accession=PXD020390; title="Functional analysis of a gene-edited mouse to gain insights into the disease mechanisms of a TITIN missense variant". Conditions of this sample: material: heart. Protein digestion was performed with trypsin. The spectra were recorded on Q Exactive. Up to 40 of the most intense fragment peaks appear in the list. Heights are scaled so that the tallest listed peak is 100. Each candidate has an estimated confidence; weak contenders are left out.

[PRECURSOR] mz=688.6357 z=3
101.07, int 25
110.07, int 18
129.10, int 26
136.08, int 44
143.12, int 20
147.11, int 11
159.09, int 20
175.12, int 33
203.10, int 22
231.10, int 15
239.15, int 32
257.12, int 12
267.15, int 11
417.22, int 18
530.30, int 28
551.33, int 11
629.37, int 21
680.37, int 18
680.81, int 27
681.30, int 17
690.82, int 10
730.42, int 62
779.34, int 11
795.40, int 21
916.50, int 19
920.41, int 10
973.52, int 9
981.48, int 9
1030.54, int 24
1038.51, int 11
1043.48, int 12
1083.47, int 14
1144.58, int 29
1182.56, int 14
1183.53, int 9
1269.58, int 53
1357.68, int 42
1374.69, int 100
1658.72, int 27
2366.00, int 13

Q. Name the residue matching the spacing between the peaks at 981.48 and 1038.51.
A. The match is glycine (G): gap 57.03, residue mass 57.02.

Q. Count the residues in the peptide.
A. 19 amino acid residues.

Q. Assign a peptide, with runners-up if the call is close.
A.
#1 GAGGYTC(+57.02)QSGSGWDEFTKR, firm

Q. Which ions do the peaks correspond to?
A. a2 = 101.07, Imm-Y = 136.08, Imm-W = 159.09, y1 = 175.12, y4 = 551.33, y5 = 680.37, y12-NH3^2+ = 690.82, y13^2+ = 779.34, y6 = 795.40, y7 = 981.48, y8 = 1038.51, y10 = 1182.56, y11 = 1269.58, y14 = 1658.72
Probably co-isolated: TENGGWTVIQNR, charge 2, m/z 687.84; its peaks: b2 = 231.10, y3 = 417.22, y4 = 530.30, y5 = 629.37, y6 = 730.42, y7 = 916.50, y8 = 973.52, y9 = 1030.54, y10 = 1144.58